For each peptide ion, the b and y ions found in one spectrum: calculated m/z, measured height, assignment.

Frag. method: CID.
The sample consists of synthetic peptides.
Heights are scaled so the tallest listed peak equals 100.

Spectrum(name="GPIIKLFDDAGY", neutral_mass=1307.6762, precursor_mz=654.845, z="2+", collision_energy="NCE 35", data=[(239.103,29,"y_2+"),(268.166,18,"b_3+"),(310.140,13,"y_3+"),(311.718,2,"b_6++"),(381.250,28,"b_4+"),(385.252,1,"b_7++"),(425.167,18,"y_4+"),(442.766,4,"b_8++"),(464.724,2,"y_8++"),(500.279,7,"b_9++"),(509.345,15,"b_5+"),(535.798,17,"b_10++"),(540.194,68,"y_5+"),(564.308,31,"b_11++"),(577.808,8,"y_10++"),(622.429,56,"b_6+"),(626.335,37,"y_11++"),(687.262,32,"y_6+"),(769.497,100,"b_7+"),(800.346,35,"y_7+"),(884.524,38,"b_8+"),(928.441,67,"y_8+"),(999.551,27,"b_9+"),(1041.525,52,"y_9+"),(1070.588,85,"b_10+"),(1127.609,51,"b_11+"),(1154.609,11,"y_10+")])

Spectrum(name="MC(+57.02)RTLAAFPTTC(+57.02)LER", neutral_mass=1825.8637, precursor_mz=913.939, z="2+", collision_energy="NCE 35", data=[(292.078,4,"b_2+"),(304.162,2,"y_2+"),(417.246,6,"y_3+"),(448.180,21,"b_3+"),(476.231,2,"b_8++"),(524.757,5,"b_9++"),(549.227,10,"b_4+"),(575.281,6,"b_10++"),(577.276,7,"y_4+"),(583.287,1,"y_10++"),(625.805,5,"b_11++"),(639.829,2,"y_11++"),(662.311,11,"b_5+"),(678.324,16,"y_5+"),(690.353,5,"y_12++"),(705.820,10,"b_12++"),(733.348,16,"b_6+"),(762.362,4,"b_13++"),(768.404,31,"y_13++"),(779.372,7,"y_6+"),(804.385,36,"b_7+"),(826.883,5,"b_14++"),(848.419,10,"y_14++"),(876.424,100,"y_7+"),(951.454,70,"b_8+"),(1023.493,54,"y_8+"),(1048.507,1,"b_9+"),(1094.530,48,"y_9+"),(1149.554,12,"b_10+"),(1165.567,53,"y_10+"),(1250.602,10,"b_11+"),(1278.651,27,"y_11+"),(1379.699,46,"y_12+"),(1410.633,4,"b_12+"),(1523.717,5,"b_13+"),(1652.759,47,"b_14+")])

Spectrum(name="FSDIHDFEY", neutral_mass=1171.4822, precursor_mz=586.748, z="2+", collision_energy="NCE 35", data=[(182.081,22,"y_1+"),(235.108,6,"b_2+"),(311.124,5,"y_2+"),(350.135,2,"b_3+"),(431.690,1,"b_7++"),(458.192,3,"y_3+"),(463.219,1,"b_4+"),(496.211,34,"b_8++"),(573.219,2,"y_4+"),(600.278,7,"b_5+"),(710.278,6,"y_5+"),(715.305,7,"b_6+"),(823.362,2,"y_6+"),(862.373,21,"b_7+"),(938.389,13,"y_7+"),(991.416,100,"b_8+"),(1025.421,3,"y_8+")])

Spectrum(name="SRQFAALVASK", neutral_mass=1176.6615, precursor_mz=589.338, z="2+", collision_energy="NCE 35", data=[(234.145,27,"y_2+"),(244.140,6,"b_2+"),(305.182,38,"y_3+"),(330.208,3,"y_7++"),(331.174,3,"b_6++"),(372.199,3,"b_3+"),(387.716,17,"b_7++"),(403.742,2,"y_8++"),(404.250,20,"y_4+"),(437.251,21,"b_8++"),(467.771,4,"y_9++"),(472.769,10,"b_9++"),(516.285,7,"b_10++"),(517.334,18,"y_5+"),(519.267,8,"b_4+"),(545.822,13,"y_10++"),(659.409,9,"y_7+"),(661.342,28,"b_6+"),(774.426,79,"b_7+"),(806.477,12,"y_8+"),(873.494,100,"b_8+"),(934.536,17,"y_9+"),(944.531,86,"b_9+"),(1031.563,46,"b_10+")])

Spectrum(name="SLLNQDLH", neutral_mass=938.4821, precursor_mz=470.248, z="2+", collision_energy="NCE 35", data=[(156.077,4,"y_1+"),(201.123,45,"b_2+"),(269.161,22,"y_2+"),(314.207,20,"b_3+"),(370.190,74,"y_6++"),(384.188,12,"y_3+"),(426.732,8,"y_7++"),(428.250,7,"b_4+"),(512.246,14,"y_4+"),(556.309,4,"b_5+"),(626.289,72,"y_5+"),(671.336,10,"b_6+"),(739.373,100,"y_6+"),(784.420,1,"b_7+")])

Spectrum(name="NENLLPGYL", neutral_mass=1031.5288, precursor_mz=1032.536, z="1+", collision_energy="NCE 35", data=[(295.165,2,"y_2+"),(358.136,5,"b_3+"),(449.239,100,"y_4+"),(471.220,18,"b_4+"),(562.324,19,"y_5+"),(584.304,67,"b_5+"),(675.408,5,"y_6+"),(681.357,4,"b_6+"),(738.378,3,"b_7+"),(789.451,3,"y_7+"),(901.441,65,"b_8+"),(918.493,2,"y_8+")])

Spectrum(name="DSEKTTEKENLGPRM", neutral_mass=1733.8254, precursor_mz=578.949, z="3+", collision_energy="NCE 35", data=[(203.066,2,"b_2+"),(287.163,1,"y_5++"),(306.159,1,"y_2+"),(332.109,3,"b_3+"),(396.175,1,"b_7++"),(403.212,19,"y_3+"),(460.204,100,"b_4+"),(472.753,13,"y_8++"),(524.743,14,"b_9++"),(537.274,5,"y_9++"),(561.251,14,"b_5+"),(573.318,22,"y_5+"),(587.798,9,"y_10++"),(638.307,50,"b_11++"),(662.299,3,"b_6+"),(666.818,4,"b_12++"),(687.361,41,"y_6+"),(702.369,38,"y_12++"),(715.344,2,"b_13++"),(766.891,14,"y_13++"),(791.342,15,"b_7+"),(793.394,4,"b_14++"),(810.406,1,"y_14++"),(816.403,27,"y_7+"),(919.437,7,"b_8+"),(944.498,5,"y_8+"),(1048.479,1,"b_9+"),(1073.541,2,"y_9+")])

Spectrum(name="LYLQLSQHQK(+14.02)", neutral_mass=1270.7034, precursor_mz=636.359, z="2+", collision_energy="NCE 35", data=[(277.155,34,"b_2+"),(289.187,16,"y_2+"),(377.714,2,"y_6++"),(390.239,16,"b_3+"),(426.246,24,"y_3+"),(441.743,7,"y_7++"),(498.285,100,"y_8++"),(518.297,18,"b_4+"),(554.305,13,"y_4+"),(556.298,2,"b_9++"),(579.817,35,"y_9++"),(631.381,1,"b_5+"),(641.337,20,"y_5+"),(718.413,4,"b_6+"),(754.421,79,"y_6+"),(846.472,3,"b_7+"),(882.479,53,"y_7+"),(983.531,18,"b_8+"),(995.563,39,"y_8+"),(1111.589,17,"b_9+")])

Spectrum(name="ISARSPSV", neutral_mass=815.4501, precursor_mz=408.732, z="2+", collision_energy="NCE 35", data=[(118.086,1,"y_1+"),(201.123,31,"b_2+"),(205.118,1,"y_2+"),(272.160,1,"b_3+"),(302.171,9,"y_3+"),(306.677,4,"b_6++"),(350.193,51,"b_7++"),(352.190,8,"y_7++"),(389.203,7,"y_4+"),(428.262,8,"b_4+"),(515.294,9,"b_5+"),(545.304,9,"y_5+"),(616.341,100,"y_6+"),(699.378,29,"b_7+"),(703.373,61,"y_7+")])

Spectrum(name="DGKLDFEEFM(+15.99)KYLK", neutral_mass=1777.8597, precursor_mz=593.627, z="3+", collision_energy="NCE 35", data=[(260.197,6,"y_2+"),(276.181,3,"y_4++"),(301.151,3,"b_3+"),(403.190,6,"b_7++"),(414.235,15,"b_4+"),(423.260,39,"y_3+"),(467.711,6,"b_8++"),(487.754,24,"y_7++"),(529.262,30,"b_5+"),(541.245,6,"b_9++"),(551.355,12,"y_4+"),(552.276,12,"y_8++"),(625.810,67,"y_9++"),(676.330,15,"b_6+"),(678.811,6,"b_11++"),(683.323,45,"y_10++"),(698.391,18,"y_5+"),(739.865,100,"y_11++"),(760.342,15,"b_12++"),(803.913,12,"y_12++"),(805.373,24,"b_7+"),(816.884,36,"b_13++"),(832.424,12,"y_13++"),(845.459,18,"y_6+"),(934.415,18,"b_8+"),(974.502,9,"y_7+"),(1081.484,3,"b_9+")])

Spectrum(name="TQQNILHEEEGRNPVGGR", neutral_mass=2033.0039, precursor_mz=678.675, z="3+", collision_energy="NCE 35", data=[(230.114,5,"b_2+"),(358.172,1,"b_3+"),(406.728,12,"y_8++"),(471.249,9,"y_9++"),(472.215,3,"b_4+"),(485.283,4,"y_5+"),(535.771,8,"y_10++"),(585.299,9,"b_5+"),(599.326,3,"y_6+"),(600.292,15,"y_11++"),(611.789,1,"b_10++"),(640.299,2,"b_11++"),(668.821,29,"y_12++"),(698.383,1,"b_6+"),(718.350,3,"b_12++"),(725.363,57,"y_13++"),(775.371,3,"b_13++"),(781.905,17,"y_14++"),(835.442,3,"b_7+"),(838.927,43,"y_15++"),(873.432,2,"b_15++"),(902.956,100,"y_16++"),(930.453,2,"b_17++"),(964.485,2,"b_8+"),(966.985,1,"y_17++"),(1093.527,2,"b_9+"),(1222.570,3,"b_10+")])